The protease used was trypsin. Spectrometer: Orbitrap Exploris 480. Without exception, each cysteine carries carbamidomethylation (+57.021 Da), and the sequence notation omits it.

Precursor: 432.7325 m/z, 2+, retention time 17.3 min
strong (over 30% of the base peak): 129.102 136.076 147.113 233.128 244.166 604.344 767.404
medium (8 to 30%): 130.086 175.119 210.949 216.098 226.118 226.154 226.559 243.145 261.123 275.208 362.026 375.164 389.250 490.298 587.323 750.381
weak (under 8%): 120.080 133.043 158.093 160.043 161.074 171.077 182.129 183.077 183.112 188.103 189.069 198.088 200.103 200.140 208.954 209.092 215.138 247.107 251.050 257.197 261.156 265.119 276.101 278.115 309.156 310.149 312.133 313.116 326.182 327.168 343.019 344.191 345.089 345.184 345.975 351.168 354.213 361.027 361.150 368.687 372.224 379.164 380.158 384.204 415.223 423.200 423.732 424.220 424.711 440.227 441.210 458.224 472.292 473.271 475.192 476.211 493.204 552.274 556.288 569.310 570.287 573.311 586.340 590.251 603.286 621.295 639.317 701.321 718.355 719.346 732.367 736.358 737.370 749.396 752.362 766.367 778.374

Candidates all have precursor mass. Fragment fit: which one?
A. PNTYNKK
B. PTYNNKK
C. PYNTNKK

C, that is, PYNTNKK. Matched b and y ions by option: 8 for A, 8 for B and 12 for C.

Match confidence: 99%
Matched peaks:
ion	m/z
y1	147.113
y2	275.208
y3	389.250
y4	490.298
y5	604.344
y6	767.404
y6 2+	384.204
b2	261.123
b3	375.164
b4	476.211
b5	590.251
b6	718.355
y1-H2O	129.102
y1-NH3	130.086
y2-H2O	257.197
y3-NH3	372.224
y4-H2O	472.292
y4-NH3	473.271
y5-H2O	586.340
y5-NH3	587.323
y6-H2O	749.396
y6-NH3	750.381
b6-NH3	701.321
b6-NH3 2+	351.168
a2	233.128
parent-H2O 2+	423.732
parent-NH3 2+	424.220
int NT-CO	188.103
int NT-H2O	198.088
int NT	216.098
int NK	243.145
int YN	278.115
int TNK-H2O	326.182
int TNK	344.191
int YNTN	493.204
imm(Y)	136.076